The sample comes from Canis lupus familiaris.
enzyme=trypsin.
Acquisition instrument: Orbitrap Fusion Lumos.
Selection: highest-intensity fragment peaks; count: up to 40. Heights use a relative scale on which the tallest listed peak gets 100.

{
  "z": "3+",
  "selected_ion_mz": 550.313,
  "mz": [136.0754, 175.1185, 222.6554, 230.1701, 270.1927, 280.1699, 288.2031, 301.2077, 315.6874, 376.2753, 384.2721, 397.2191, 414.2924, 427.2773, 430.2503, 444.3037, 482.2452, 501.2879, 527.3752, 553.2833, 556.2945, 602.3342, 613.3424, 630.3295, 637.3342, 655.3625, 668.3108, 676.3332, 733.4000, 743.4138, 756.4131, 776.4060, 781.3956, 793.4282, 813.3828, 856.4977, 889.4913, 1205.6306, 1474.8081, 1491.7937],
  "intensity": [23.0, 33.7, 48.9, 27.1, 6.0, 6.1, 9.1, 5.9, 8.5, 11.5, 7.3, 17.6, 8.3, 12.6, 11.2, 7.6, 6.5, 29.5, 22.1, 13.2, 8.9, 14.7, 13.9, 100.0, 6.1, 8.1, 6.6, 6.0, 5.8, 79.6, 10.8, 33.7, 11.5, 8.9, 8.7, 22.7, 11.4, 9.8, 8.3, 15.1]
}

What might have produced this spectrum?
(tmt)-AEAELLYADLRR, 99%

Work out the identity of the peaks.
136.08 -> imm Y; 175.12 -> y1; 222.66 -> y3²⁺; 230.17 -> whole tag; 270.19 -> LR internal; 280.17 -> y4²⁺; 301.21 -> b1; 315.69 -> y5²⁺; 397.22 -> y6²⁺; 427.28 -> y3-NH3; 430.25 -> b2; 444.30 -> y3; 501.29 -> b3; 602.33 -> a4; 613.34 -> y5-NH3; 630.33 -> b4; 743.41 -> b5; 776.41 -> y6-NH3; 793.43 -> y6; 856.50 -> b6; 889.49 -> y7-NH3; 1205.63 -> b9; 1474.81 -> b11

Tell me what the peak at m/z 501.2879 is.
The ion observed at m/z 501.2879 is b3. It represents the first 3 residues (AEA), charge 1+.

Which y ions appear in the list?
y1, y3, y4, y5 and y6.